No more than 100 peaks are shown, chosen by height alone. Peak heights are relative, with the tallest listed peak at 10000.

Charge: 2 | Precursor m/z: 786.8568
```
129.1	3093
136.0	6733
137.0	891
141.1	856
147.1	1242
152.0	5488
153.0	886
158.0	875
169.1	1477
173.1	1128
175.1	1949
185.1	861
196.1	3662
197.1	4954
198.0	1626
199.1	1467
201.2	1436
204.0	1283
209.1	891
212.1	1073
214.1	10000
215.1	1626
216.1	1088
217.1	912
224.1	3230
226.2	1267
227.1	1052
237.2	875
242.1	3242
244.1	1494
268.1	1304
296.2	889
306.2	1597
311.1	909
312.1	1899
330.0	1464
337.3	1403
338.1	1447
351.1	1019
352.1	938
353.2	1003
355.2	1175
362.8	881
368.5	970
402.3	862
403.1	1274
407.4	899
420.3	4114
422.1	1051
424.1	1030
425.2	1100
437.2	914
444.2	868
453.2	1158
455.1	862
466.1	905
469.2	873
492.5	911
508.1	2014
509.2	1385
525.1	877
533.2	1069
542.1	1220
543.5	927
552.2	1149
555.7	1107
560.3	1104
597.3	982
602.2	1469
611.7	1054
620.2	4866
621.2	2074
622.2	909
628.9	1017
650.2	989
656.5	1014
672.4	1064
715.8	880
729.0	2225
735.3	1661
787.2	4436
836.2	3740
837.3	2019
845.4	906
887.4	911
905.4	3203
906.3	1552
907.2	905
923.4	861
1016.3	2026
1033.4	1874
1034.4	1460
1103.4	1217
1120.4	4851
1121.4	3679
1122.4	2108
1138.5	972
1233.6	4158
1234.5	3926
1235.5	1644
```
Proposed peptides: {"QILS(ph)QSTDSLNMR": "55%", "QILSQS(ph)TDSLNMR": "45%"}
The doubt is over which residue is modified.
Species: Mus musculus | Measured neutral mass: 1571.699 Da
Explained peaks (first sequence): 175.1 = y1 | 306.2 = y2 | 420.3 = y3 | 533.2 = y4 | 620.2 = y5 | 735.3 = y6 | 836.2 = y7 | 923.4 = y8 | 242.1 = b2 | 355.2 = b3 | 650.2 = b5 | 158.0 = y1-17 | 403.1 = y3-17 | 1033.4 = y9-18 | 1120.4 = y10-98 | 1233.6 = y11-98 | 224.1 = b2-18 | 337.3 = b3-18 | 338.1 = b3-17 | 552.2 = b5-98 | 214.1 = a2 | 621.2 = y5 13C | 837.3 = y7 13C | 1121.4 = y10-98 13C | 1234.5 = y11-98 13C

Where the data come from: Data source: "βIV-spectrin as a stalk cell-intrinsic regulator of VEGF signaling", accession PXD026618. The sample originates from Mus musculus. Sample details: material: endothelial cells; extract: phosphopeptide enrichment, TiO2. Acquisition was done on Orbitrap Fusion Lumos. Low-resolution MS/MS; allow 0.5 m/z on fragment masses.